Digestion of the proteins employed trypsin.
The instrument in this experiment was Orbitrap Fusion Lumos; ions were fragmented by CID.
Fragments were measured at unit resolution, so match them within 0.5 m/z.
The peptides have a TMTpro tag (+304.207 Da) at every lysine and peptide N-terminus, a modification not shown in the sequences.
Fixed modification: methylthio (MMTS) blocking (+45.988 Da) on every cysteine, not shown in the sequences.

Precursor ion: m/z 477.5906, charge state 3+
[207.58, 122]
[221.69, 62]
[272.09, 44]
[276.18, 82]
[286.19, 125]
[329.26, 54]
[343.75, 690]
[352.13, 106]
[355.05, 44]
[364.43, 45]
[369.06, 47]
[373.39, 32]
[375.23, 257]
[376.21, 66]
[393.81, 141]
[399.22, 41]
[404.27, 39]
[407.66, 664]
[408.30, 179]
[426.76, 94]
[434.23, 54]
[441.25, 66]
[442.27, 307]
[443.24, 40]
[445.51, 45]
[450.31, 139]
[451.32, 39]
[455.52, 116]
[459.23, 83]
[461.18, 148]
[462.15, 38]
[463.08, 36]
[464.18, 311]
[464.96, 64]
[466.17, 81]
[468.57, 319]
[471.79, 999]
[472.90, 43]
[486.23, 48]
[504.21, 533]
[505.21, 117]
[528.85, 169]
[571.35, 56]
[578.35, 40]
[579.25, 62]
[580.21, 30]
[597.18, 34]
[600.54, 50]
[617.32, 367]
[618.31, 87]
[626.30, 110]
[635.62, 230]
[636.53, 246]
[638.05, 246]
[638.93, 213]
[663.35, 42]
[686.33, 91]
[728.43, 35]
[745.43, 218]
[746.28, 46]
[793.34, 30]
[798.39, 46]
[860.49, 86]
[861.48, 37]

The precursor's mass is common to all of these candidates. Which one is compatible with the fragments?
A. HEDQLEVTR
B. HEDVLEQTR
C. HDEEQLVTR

Candidate A. The matched b and y ions number 17 for A, 12 for B and 12 for C.

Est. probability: 0.99
Fragment annotation: 221.69: b1++; 276.18: y2; 286.19: b2++; 343.75: b3++; 373.39: y6++; 375.23: y3; 376.21: y3 13C; 407.66: b4++; 442.27: b1; 443.24: b1 13C; 464.18: b5++; 471.79: precursor-H2O+++; 504.21: y4; 505.21: y4 13C; 528.85: b6++; 571.35: b2; 578.35: b7++; 617.32: y5; 618.31: y5 13C; 686.33: b3; 728.43: y6-NH3; 745.43: y6; 746.28: y6 13C; 860.49: y7; 861.48: y7 13C